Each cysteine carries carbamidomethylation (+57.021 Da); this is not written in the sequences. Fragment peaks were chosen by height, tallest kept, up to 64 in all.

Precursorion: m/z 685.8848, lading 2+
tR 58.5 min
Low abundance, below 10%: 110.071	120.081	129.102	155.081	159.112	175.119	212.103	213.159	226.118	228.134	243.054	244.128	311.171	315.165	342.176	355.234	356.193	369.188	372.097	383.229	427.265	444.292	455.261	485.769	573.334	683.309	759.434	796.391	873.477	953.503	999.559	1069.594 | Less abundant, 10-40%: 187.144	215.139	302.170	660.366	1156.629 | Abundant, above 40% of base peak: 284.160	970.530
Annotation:
  175.119 y1
  187.144 a2
  212.103 internal-PN
  213.159 internal-IV
  215.139 b2
  284.160 b3-H2O
  302.170 b3
  311.171 internal-VPN
  383.229 b4-H2O
  427.265 y4-NH3
  444.292 y4
  485.769 y9 2+
  573.334 y5
  660.366 y6
  759.434 y7
  873.477 y8
  953.503 y9-NH3
  970.530 y9
  1069.594 y10
  1156.629 y11
Candidate: TLSVPNVSEGIVR
Probability correct: 99%
Modifications: none; Formula: C59H103N17O20; Calculated mass: 1369.7565 Da; Backbone bonds with an ion: 9 of 12; Protein match: Rab GTPase-activating protein 1 (RABGAP1, Q9Y3P9); Location: 185-197; Neutral mass: 1369.755 Da

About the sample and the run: Derived from Homo sapiens. Experimental condition: clinical group: histologically normal; time: adult; material: B cells; extract: basic reversed-phase peptide fractionation; method: basic reversed-phase fractionation, LTQ Orbitrap Elite; fraction: 13. Fragmentation type: HCD.